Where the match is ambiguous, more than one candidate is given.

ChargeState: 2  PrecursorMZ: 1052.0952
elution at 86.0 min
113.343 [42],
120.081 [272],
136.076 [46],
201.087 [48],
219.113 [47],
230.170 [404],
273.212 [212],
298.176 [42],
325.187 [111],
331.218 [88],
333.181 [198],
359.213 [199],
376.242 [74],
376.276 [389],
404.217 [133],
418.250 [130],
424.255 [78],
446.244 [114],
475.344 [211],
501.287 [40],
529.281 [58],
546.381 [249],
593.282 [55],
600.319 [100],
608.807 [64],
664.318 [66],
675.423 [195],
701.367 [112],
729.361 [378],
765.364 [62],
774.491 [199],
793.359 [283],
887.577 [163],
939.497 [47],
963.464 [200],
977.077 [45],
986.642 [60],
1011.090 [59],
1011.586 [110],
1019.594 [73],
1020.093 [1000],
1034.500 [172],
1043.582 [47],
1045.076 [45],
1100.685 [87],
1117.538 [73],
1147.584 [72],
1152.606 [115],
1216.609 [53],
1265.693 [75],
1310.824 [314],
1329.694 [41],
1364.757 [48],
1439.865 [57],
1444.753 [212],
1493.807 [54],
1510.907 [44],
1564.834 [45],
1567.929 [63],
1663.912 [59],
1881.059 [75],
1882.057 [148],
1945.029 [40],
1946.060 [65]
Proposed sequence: [+229.1629]-ESM[+15.9949]AEPLNVIVEAVK[+229.1629] 0.99
Molecular formula: C87[13C]8H161N19[15N]2O29S
Precursor error: +2.8 ppm
Cleavages seen: 13 of 14
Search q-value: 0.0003
From protein: Cell shape-determining protein MreB (mreB, Q31RI7)
Residues: 254-268
Organism: Synechococcus elongatus
Stretches of unproven order: P6-L7
Ions assigned:
113.343 [42] ?,
120.081 [272] ?,
136.076 [46] ?,
201.087 [48] ?,
219.113 [47] ?,
230.170 [404] whole tag,
273.212 [212] ?,
298.176 [42] ?,
325.187 [111] internal PLN,
331.218 [88] a1,
333.181 [198] ?,
359.213 [199] b1,
376.242 [74] ?,
376.276 [389] y1,
404.217 [133] ?,
418.250 [130] a2,
424.255 [78] internal PLNV,
446.244 [114] b2,
475.344 [211] y2,
501.287 [40] ?,
529.281 [58] b3-CH4SO,
546.381 [249] y3,
593.282 [55] b3,
600.319 [100] b4-CH4SO,
608.807 [64] ?,
664.318 [66] b4,
675.423 [195] y4,
701.367 [112] ?,
729.361 [378] b5-CH4SO,
765.364 [62] a5,
774.491 [199] y5,
793.359 [283] b5,
887.577 [163] y6,
939.497 [47] b7-CH4SO,
963.464 [200] ?,
977.077 [45] ?,
986.642 [60] y7,
1011.090 [59] ?,
1011.586 [110] ?,
1019.594 [73] ?,
1020.093 [1000] precursor-CH4SO++,
1034.500 [172] ?,
1043.582 [47] precursor-NH3++,
1045.076 [45] ?,
1100.685 [87] y8,
1117.538 [73] b8,
1147.584 [72] ?,
1152.606 [115] b9-CH4SO,
1216.609 [53] b9,
1265.693 [75] b10-CH4SO,
1310.824 [314] y10,
1329.694 [41] b10,
1364.757 [48] b11-CH4SO,
1439.865 [57] y11,
1444.753 [212] ?,
1493.807 [54] b12-CH4SO,
1510.907 [44] y12,
1564.834 [45] b13-CH4SO,
1567.929 [63] ?,
1663.912 [59] b14-CH4SO,
1881.059 [75] ?,
1882.057 [148] ?,
1945.029 [40] ?,
1946.060 [65] ?

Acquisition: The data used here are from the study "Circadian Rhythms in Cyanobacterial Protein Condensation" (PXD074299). This sample is of Synechococcus elongatus PCC 7942 = FACHB-805 origin. Conditions of this sample: strain: PCC 7942; time: dawn; extract: insoluble pellet fraction. Protein cleavage by trypsin. Measured on Orbitrap Fusion Lumos (HCD).